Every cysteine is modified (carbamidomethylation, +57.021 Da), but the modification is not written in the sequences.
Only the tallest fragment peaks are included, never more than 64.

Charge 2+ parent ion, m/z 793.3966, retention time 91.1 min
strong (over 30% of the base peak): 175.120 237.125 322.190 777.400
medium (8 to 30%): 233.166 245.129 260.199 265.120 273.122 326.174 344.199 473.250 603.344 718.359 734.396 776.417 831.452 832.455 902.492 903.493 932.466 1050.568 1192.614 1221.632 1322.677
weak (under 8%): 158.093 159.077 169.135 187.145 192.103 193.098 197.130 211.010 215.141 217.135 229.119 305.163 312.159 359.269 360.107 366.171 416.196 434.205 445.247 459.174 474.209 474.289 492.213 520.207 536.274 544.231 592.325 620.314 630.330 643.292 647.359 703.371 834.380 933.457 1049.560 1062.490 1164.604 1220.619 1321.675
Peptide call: TYTGNFAIDEDVIK
Confidence in the match: almost certain
Mods: none; Molecular formula: C71H108N16O25; Calculated mass: 1584.7672 Da; Mass error: +7.2 ppm; Species: Bombyx mori
Matched peaks: 237.125 -> a2 | 265.120 -> b2 | 260.199 -> y2 | 902.492 -> y8 | 831.452 -> y7 | 273.122 -> internal TGN | 603.344 -> y5 | 360.107 -> internal DED | 459.174 -> internal DEDV | 1049.560 -> y9 | 520.207 -> b5-NH3 | 359.269 -> y3 | 1220.619 -> y11 | 1321.675 -> y12 | 366.171 -> b3

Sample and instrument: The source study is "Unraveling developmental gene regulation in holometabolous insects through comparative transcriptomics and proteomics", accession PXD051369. The material is from Bombyx mori. The peptides result from digestion with trypsin. Which instrument and fragmentation? Orbitrap Exploris 480 and HCD.